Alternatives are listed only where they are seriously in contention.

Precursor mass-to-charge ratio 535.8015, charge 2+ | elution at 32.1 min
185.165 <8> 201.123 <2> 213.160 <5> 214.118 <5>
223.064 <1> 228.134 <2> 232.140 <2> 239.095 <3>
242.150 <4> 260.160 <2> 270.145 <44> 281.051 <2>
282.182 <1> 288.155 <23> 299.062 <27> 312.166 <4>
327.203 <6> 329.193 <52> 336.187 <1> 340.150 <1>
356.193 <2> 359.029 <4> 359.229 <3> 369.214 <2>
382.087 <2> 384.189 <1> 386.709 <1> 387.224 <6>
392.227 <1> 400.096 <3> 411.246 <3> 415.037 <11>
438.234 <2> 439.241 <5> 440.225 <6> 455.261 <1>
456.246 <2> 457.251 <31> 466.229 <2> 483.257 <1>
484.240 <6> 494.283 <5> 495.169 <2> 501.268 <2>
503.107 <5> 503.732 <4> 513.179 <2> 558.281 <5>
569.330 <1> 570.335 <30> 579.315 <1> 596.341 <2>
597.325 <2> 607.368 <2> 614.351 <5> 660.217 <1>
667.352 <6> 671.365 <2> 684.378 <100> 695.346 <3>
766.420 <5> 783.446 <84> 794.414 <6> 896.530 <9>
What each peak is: 232.140 -> y2 +GR, 329.193 -> y3 +P, 457.251 -> y4 +Q, 570.335 -> y5 +L, 684.378 -> y6 +N, 783.446 -> y7 +V, 392.227 -> y7++, 896.530 -> y8 +I, 288.155 -> b3 +SSI, 387.224 -> b4 +V, 501.268 -> b5 +N, 614.351 -> b6 +L, 312.166 -> y3-NH3, 439.241 -> y4-H2O, 440.225 -> y4-NH3, 667.352 -> y6-NH3, 766.420 -> y7-NH3, 270.145 -> b3-H2O, 369.214 -> b4-H2O, 483.257 -> b5-H2O, 484.240 -> b5-NH3, 596.341 -> b6-H2O, 597.325 -> b6-NH3, 260.160 -> a3, 359.229 -> a4, 185.165 -> int(IV-CO), 201.123 -> int(SI), 213.160 -> int(IV), 214.118 -> int(VN), 228.134 -> int(NL), 242.150 -> int(LQ), 327.203 -> int(IVN), 356.193 -> int(NLQ), 455.261 -> int(VNLQ)
Top candidate: SSIVNLQPGR (confidence 0.99)
Formula: C45H79N15O15
Precursor mass error: +0.4 ppm
Share of listed intensity explained: 81%
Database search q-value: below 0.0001
Protein: Putative phosphoinositide binding protein (CTHT_0051170, G0SDB4)
Taxon: Chaetomium thermophilum
Precursor neutral mass: 1069.588 Da

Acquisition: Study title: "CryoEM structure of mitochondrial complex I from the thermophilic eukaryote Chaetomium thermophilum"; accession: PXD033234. Organism of origin: Thermochaetoides thermophila. Sample details: material: purified mitochondrial complex I. The enzyme used for digestion was trypsin. Spectra from Orbitrap Fusion Lumos, fragmentation method HCD.